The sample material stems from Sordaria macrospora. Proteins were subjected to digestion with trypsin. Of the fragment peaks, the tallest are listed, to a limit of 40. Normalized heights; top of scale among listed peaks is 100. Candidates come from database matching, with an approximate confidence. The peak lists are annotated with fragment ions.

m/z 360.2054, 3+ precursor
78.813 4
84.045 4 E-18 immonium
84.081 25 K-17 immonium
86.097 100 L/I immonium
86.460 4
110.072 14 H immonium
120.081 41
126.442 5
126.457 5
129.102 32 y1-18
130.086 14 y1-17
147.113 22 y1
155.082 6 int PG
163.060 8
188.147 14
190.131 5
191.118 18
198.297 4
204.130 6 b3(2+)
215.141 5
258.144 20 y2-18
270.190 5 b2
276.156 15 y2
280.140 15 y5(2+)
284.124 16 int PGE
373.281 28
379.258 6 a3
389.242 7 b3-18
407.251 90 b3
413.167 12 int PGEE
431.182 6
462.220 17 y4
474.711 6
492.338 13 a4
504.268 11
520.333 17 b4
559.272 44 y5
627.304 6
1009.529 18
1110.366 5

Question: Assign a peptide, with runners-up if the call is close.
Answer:
* RLHLPGEEK (almost certain, 99%)